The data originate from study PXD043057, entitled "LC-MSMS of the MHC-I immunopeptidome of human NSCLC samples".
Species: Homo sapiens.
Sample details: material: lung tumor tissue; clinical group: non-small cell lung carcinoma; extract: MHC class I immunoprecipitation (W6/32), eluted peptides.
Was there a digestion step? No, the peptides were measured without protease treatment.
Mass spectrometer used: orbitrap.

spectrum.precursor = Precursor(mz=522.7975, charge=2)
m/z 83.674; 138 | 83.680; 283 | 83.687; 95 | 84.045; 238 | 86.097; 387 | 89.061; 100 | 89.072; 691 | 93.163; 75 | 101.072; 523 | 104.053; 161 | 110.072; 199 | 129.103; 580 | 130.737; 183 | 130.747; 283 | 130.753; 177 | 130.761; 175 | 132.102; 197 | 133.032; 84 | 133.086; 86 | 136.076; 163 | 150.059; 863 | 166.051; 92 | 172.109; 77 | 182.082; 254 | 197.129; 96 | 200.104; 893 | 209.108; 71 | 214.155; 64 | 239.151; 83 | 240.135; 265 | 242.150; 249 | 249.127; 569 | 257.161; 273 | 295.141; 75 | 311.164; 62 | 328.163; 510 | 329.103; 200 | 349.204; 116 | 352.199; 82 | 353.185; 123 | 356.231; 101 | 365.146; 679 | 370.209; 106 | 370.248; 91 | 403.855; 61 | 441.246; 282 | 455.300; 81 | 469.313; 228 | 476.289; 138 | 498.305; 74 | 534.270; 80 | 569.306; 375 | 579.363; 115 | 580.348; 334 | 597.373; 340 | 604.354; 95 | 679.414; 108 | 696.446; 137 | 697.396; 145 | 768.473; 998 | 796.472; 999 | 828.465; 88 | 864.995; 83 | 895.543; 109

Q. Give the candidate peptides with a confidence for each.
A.
  AQQIQKVVM (confidence 0.99)

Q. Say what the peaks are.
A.
y(1)+ +M: 150.06
y(2)+ +V: 249.13
y(4)+ +KV: 476.29
y(5)+ +Q: 604.35
b(2)+ +AQ: 200.10
b(3)+ +Q: 328.16
b(4)+ +I: 441.25
b(5)+ +Q: 569.31
b(6)+ +K: 697.40
b(6)++: 349.20
b(7)+ +V: 796.47
b(8)+ +V: 895.54
y(7)-NH3+: 828.47
a(2)+: 172.11
a(7)+: 768.47
int(QKV): 356.23
int(QQI): 370.21
int(IQK): 370.25
int(QKVV): 455.30
int(IQKV): 469.31
int(QIQK): 498.31
imm(Q-NH3): 84.05
imm(L/I): 86.10
imm(Q): 101.07
imm(M): 104.05